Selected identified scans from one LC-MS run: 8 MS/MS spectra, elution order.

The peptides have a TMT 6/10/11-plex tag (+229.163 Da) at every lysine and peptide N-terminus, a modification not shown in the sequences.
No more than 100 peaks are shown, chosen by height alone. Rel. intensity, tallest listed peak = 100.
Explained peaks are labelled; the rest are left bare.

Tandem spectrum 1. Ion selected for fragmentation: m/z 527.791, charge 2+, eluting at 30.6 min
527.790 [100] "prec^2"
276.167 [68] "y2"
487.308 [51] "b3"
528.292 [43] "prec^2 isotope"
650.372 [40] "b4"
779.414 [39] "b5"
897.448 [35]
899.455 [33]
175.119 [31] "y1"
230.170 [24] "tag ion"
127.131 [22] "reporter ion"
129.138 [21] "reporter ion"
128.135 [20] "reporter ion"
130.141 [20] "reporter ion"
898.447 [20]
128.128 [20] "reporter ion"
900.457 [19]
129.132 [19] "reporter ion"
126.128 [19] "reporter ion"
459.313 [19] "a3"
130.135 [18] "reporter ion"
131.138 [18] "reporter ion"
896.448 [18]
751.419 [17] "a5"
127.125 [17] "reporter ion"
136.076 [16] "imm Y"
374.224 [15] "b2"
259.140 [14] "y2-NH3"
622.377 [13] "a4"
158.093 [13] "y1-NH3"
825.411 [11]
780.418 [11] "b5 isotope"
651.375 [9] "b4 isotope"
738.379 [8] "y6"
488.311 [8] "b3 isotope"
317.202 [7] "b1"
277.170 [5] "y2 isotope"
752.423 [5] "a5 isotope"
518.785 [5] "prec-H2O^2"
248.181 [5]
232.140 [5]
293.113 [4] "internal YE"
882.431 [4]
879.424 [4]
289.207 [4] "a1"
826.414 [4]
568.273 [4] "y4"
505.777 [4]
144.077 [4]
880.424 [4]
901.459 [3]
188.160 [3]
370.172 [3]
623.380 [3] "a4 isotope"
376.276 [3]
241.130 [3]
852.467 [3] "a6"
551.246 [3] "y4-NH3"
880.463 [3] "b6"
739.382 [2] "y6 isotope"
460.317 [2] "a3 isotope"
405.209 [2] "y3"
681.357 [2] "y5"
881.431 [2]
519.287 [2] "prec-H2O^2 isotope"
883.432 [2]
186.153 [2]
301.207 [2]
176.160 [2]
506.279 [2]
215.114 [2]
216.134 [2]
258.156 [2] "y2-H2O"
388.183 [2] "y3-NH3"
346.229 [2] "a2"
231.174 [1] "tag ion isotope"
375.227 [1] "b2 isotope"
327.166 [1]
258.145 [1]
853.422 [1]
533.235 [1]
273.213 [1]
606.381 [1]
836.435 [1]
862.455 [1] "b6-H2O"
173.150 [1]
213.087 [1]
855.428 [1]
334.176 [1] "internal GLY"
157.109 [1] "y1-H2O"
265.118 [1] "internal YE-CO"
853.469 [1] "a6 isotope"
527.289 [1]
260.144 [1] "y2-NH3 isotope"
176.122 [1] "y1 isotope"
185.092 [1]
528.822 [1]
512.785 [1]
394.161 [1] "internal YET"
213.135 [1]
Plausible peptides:
  SGLYETR 0.99
Mods: only the fixed ones; Molecular formula: C43[13C]4H76N11[15N]O15; Intensity explained: 79%; Taxon: Drosophila melanogaster

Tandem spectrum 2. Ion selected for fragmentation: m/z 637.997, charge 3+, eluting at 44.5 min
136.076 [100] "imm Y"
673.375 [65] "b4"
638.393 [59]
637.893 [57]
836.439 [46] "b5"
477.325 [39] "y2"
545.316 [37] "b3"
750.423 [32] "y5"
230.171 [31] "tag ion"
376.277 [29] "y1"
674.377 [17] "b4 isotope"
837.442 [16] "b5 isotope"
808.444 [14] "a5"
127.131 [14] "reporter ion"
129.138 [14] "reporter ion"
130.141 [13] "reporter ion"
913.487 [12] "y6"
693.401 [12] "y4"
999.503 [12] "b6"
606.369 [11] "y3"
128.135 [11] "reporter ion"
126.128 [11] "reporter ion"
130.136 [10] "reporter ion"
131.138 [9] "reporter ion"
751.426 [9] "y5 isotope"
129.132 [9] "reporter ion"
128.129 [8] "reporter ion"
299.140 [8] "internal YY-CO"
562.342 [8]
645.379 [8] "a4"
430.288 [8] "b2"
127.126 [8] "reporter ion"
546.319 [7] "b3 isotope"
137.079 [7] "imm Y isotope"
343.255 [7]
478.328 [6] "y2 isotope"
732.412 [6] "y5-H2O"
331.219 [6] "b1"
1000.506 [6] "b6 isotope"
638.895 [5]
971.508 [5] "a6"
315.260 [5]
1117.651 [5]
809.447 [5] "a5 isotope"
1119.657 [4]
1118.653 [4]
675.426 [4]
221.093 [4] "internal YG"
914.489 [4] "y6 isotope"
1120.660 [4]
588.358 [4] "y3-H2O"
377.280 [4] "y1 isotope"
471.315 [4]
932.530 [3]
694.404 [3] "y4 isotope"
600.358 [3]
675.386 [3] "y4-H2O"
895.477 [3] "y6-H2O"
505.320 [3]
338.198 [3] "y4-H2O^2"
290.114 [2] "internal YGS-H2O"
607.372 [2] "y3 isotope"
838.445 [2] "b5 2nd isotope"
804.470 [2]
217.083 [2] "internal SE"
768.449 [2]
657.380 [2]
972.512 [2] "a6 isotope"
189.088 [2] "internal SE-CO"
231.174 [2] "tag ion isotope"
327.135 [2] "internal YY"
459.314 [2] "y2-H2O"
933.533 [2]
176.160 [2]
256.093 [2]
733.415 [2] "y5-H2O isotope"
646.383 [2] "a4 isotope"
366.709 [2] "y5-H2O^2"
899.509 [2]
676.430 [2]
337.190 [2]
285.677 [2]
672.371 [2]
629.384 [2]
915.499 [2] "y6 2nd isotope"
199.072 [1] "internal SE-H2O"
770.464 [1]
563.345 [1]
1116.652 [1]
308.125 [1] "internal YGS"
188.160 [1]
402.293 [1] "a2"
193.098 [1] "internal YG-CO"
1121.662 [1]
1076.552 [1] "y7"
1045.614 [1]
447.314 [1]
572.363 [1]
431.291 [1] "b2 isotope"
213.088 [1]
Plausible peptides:
  TVDQYYYGSETK 0.99
Mods: only the fixed ones; Molecular formula: C81[13C]8H132N16[15N]2O28; Intensity explained: 78%; Taxon: Drosophila melanogaster
Probable second peptide in the scan: IQEGLEK (2+, m/z 637.89): 471.315 b2, 505.320 y2, 600.358 b3, 657.380 b4, 675.426 y4, 770.464 b5, 804.470 y5, 899.509 b6, 932.530 y6

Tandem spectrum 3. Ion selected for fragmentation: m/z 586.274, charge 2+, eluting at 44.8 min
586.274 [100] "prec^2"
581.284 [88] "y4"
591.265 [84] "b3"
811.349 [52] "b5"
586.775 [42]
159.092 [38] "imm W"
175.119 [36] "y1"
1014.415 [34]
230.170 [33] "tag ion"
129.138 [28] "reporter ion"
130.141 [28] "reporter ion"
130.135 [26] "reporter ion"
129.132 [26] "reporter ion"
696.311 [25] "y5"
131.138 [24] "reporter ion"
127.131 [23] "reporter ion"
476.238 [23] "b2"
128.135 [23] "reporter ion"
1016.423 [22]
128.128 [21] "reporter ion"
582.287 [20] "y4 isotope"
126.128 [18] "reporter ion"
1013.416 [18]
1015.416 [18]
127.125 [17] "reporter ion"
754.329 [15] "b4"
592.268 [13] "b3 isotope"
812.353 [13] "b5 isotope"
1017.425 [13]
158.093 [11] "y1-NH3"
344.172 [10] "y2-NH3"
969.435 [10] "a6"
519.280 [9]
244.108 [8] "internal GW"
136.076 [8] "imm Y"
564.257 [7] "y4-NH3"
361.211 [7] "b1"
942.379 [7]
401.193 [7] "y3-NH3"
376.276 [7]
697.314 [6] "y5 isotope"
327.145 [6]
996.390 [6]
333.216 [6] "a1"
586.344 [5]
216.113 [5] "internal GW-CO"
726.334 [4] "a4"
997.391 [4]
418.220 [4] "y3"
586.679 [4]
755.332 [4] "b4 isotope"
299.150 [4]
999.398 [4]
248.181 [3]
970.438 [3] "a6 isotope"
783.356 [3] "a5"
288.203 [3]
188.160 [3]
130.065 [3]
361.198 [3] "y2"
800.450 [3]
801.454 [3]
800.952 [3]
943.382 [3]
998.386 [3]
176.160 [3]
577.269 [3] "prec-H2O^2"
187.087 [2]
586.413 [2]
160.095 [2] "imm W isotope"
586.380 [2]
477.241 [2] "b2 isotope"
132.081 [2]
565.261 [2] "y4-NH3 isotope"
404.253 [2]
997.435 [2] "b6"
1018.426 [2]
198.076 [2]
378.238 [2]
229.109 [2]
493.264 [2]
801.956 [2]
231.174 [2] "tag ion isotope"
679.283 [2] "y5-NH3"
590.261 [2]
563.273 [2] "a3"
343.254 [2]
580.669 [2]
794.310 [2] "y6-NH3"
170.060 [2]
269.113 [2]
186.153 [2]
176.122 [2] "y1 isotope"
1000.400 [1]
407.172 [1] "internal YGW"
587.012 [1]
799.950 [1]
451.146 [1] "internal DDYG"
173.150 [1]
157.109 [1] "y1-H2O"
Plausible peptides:
  MDDYGWR 0.99
Mods: only the fixed ones; Molecular formula: C49[13C]4H75N12[15N]O15S; Intensity explained: 77%; Taxon: Drosophila melanogaster

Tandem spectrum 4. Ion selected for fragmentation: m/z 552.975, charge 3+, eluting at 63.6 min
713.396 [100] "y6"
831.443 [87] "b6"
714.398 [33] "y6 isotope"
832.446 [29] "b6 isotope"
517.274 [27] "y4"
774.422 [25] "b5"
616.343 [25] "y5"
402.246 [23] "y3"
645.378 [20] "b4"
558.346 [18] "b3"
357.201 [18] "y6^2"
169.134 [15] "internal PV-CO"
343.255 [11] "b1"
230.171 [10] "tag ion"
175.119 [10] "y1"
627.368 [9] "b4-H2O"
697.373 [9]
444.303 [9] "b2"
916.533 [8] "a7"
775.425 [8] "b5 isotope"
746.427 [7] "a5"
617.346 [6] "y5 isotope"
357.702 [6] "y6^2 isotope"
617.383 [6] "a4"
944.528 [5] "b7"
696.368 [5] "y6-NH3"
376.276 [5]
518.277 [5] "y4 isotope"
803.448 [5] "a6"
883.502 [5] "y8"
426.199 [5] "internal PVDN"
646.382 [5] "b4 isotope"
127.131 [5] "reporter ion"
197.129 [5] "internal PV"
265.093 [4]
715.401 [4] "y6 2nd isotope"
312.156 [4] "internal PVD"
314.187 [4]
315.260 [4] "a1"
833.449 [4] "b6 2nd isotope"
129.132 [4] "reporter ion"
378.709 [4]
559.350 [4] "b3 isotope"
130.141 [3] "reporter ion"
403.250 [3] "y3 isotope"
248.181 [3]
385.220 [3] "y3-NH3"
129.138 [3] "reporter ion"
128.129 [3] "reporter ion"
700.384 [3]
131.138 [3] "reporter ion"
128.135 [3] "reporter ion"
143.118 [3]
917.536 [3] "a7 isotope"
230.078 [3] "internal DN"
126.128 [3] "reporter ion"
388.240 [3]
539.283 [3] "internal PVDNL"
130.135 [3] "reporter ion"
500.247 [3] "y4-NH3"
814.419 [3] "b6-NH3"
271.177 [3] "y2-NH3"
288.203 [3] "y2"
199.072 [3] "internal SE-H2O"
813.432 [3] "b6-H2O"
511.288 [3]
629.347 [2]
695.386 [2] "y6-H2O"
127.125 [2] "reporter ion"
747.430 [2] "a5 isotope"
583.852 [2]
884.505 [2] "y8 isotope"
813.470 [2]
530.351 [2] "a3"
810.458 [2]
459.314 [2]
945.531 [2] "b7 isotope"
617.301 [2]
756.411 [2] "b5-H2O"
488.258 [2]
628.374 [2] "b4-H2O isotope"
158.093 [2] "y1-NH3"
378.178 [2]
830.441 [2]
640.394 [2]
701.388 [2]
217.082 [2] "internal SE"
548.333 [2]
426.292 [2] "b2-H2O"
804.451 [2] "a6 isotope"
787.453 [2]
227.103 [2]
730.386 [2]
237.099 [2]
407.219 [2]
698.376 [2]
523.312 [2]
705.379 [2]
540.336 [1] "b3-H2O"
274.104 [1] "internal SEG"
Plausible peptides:
  LTNSEGIPVDNLR 0.99
Mods: only the fixed ones; Molecular formula: C68[13C]4H122N19[15N]O24; Intensity explained: 89%; Taxon: Drosophila melanogaster

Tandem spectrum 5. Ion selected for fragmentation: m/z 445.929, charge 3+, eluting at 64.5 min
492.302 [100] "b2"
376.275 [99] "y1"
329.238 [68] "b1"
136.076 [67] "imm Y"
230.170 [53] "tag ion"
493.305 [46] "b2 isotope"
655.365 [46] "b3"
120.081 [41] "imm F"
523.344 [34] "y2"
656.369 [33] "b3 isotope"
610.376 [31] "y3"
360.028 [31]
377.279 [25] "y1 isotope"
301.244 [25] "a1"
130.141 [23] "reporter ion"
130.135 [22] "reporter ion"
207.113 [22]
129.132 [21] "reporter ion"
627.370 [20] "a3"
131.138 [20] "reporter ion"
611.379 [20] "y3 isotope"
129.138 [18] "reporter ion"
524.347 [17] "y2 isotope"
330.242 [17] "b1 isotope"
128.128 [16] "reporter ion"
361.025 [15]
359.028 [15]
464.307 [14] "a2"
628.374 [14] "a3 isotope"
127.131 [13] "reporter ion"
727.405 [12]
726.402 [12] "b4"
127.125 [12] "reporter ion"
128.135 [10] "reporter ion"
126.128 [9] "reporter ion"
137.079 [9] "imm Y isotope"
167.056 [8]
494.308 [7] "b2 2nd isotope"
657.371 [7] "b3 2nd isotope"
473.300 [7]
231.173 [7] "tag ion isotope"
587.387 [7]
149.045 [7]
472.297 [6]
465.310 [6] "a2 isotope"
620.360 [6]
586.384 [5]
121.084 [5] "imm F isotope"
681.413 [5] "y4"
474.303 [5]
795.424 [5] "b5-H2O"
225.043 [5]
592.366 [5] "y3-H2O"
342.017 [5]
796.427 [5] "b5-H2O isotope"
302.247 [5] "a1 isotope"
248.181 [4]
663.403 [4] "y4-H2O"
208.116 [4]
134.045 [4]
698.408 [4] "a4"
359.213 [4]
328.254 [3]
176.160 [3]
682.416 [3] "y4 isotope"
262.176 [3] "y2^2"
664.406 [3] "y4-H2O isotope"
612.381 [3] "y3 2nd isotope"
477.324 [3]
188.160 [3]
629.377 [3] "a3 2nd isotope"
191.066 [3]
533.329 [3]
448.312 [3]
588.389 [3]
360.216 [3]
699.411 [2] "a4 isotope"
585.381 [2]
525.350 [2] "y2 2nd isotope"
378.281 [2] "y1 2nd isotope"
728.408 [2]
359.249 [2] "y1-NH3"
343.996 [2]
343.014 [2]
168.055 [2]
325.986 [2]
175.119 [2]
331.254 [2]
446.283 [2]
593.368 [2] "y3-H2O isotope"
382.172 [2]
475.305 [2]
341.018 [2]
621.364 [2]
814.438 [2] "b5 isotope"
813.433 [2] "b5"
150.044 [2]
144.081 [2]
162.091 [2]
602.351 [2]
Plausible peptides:
  VYYASFK 0.99
Mods: only the fixed ones; Molecular formula: C60[13C]8H100N10[15N]2O15; Intensity explained: 82%

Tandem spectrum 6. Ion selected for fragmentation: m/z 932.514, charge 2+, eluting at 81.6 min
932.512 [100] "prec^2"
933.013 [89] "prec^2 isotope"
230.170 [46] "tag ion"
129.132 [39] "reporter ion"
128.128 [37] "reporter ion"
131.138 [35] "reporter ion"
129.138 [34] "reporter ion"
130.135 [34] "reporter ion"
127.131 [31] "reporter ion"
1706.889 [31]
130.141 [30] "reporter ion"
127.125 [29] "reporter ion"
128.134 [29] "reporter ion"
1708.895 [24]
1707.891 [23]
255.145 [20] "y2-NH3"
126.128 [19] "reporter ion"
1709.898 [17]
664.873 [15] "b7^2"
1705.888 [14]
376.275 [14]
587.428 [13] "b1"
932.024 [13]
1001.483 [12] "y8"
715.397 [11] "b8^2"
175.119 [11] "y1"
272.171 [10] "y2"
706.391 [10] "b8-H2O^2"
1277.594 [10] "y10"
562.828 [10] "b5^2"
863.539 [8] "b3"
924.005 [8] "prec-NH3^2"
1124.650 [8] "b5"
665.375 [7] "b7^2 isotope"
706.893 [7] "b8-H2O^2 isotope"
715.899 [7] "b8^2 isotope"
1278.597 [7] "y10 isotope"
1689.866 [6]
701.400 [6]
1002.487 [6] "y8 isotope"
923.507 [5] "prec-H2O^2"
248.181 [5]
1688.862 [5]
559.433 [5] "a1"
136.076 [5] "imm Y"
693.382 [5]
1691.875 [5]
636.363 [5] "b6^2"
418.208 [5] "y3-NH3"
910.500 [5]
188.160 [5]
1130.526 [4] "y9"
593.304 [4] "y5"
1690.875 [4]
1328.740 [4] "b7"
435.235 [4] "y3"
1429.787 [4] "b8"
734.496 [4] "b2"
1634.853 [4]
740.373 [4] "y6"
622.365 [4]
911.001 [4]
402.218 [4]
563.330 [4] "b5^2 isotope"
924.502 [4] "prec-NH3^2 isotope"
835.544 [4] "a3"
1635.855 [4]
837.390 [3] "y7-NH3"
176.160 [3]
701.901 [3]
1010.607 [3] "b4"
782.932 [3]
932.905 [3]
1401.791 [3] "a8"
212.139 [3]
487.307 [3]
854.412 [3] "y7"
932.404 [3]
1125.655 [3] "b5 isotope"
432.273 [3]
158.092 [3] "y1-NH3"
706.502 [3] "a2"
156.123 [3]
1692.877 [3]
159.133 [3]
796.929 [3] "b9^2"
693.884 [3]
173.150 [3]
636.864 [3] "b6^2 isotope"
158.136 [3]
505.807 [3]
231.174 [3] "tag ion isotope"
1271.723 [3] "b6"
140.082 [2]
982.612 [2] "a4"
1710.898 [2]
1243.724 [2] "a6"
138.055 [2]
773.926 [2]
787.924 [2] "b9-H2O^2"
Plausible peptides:
  KFEFNFGTYPR 0.99
Mods: only the fixed ones; Molecular formula: C84[13C]8H132N18[15N]2O21; Intensity explained: 77%

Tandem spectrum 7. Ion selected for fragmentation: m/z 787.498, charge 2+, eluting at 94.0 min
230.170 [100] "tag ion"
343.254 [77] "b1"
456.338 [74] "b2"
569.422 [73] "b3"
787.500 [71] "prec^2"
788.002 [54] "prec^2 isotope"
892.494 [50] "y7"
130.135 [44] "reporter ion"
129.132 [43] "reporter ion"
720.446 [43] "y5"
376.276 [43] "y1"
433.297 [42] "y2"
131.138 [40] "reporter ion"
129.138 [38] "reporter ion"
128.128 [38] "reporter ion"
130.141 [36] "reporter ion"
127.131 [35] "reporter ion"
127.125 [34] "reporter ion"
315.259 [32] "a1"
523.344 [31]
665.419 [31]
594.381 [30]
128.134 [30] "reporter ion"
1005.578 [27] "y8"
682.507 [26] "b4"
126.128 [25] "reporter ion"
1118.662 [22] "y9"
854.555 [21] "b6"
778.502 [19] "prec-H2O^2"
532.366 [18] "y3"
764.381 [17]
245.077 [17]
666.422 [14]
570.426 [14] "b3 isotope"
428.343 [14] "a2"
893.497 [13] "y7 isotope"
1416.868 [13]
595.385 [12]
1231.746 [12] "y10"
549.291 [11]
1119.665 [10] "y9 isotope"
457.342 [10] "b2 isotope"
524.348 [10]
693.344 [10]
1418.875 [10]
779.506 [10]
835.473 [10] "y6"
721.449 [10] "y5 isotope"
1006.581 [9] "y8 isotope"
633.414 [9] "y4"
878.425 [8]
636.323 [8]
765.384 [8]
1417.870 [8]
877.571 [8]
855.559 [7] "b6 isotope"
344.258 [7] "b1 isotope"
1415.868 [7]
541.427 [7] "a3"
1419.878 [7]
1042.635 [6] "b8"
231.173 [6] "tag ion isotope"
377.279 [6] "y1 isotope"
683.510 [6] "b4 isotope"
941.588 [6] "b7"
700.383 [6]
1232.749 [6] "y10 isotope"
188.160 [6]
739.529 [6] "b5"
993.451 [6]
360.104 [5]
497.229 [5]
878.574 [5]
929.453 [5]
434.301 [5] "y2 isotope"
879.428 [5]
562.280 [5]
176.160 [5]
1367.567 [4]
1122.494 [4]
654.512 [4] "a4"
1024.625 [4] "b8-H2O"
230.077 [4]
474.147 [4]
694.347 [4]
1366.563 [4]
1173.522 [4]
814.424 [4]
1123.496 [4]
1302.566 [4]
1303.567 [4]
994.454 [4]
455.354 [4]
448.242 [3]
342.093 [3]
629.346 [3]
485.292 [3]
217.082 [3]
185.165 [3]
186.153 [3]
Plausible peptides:
  LILIGDSTVGK 0.99
Mods: only the fixed ones; Molecular formula: C66[13C]8H130N14[15N]2O20; Intensity explained: 77%; Taxon: Drosophila melanogaster

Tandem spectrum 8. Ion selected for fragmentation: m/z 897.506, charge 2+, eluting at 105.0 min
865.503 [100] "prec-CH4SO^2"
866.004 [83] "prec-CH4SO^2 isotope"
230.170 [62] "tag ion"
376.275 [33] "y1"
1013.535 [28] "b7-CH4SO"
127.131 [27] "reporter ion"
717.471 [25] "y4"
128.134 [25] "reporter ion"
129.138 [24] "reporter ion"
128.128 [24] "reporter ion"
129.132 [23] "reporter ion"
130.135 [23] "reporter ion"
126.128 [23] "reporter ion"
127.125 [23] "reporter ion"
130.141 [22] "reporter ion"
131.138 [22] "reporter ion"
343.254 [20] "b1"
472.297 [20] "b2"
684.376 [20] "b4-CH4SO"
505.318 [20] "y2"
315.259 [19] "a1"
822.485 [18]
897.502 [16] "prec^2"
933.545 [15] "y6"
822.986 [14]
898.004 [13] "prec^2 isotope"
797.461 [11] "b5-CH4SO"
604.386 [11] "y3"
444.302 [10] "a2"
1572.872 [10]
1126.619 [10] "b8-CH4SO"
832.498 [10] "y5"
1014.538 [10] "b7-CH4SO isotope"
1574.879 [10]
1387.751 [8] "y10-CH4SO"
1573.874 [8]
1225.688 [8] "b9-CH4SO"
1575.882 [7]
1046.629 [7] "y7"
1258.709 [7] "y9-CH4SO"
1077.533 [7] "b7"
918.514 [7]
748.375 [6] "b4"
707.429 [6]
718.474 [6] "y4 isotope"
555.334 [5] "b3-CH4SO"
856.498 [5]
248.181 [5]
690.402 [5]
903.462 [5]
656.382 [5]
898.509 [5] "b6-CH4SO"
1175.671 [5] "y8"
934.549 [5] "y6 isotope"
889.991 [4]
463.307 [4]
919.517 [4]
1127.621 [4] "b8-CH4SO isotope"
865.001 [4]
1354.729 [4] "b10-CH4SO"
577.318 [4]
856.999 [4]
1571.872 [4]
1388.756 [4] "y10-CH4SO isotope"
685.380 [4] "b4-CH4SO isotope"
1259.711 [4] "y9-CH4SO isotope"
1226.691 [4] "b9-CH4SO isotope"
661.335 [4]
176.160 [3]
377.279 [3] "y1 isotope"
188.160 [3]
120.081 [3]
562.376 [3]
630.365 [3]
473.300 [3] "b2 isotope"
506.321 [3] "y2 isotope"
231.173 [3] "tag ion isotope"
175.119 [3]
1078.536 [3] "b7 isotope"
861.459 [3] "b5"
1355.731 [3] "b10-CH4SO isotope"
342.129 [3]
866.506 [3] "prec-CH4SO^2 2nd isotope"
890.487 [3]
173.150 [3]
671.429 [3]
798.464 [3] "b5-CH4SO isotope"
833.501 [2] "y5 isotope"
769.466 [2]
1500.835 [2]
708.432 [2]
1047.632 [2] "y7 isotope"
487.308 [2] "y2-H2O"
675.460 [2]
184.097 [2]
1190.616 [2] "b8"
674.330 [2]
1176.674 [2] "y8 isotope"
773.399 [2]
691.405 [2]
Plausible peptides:
  IEM(ox)EITDLVEK 0.99
Mods: oxidation on M3; Molecular formula: C73[13C]8H138N14[15N]2O26S; Intensity explained: 83%

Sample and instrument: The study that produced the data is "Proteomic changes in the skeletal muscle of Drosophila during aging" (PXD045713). The material is from Drosophila melanogaster. Sample details: run type: fraction series; strain: w1118; material: thorax (skeletal muscle), male; mixed conditions: age 1 week and 8 weeks; fraction: 14. Digestion of the proteins employed trypsin. Note that the data were acquired on Orbitrap Fusion with HCD fragmentation.